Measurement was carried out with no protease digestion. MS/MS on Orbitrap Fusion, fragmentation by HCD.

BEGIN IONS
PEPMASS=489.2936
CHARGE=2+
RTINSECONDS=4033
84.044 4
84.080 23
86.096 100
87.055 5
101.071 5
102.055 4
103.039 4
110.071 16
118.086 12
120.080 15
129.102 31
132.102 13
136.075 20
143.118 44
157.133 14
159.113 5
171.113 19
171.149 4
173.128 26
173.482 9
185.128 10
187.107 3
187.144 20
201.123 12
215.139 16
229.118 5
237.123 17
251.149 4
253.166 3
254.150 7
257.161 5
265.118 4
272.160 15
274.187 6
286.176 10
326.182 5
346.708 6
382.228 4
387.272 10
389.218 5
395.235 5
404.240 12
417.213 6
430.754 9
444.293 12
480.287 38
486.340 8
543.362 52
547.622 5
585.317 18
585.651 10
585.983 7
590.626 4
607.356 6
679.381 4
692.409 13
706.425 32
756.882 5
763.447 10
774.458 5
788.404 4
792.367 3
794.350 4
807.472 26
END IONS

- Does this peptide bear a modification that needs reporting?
  Modifications to report: none.

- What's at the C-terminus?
  Residue: valine (V).

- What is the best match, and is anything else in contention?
  GLTYGVIRV
Probability correct: 99%

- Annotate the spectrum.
  y1 (118.086); y2 (274.187); y3 (387.272); y4 (486.340); y5 (543.362); y6 (706.425); y7 (807.472); y7^2 (404.240); b2 (171.113); b3 (272.160); b8^2 (430.754); y2-NH3 (257.161); y7-H2O^2 (395.235); b3-H2O (254.150); b4-H2O (417.213); a2 (143.118); parent-H2O^2 (480.287); internal LT-CO (187.144); internal LT (215.139); internal TY-CO (237.123); internal TY (265.118); imm L/I (86.096); imm Y (136.075)

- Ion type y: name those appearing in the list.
  y1, y2, y3, y4, y5, y6 and y7.

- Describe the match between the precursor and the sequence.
  Since the calculated m/z is 489.2926, the error works out to +2.1 ppm.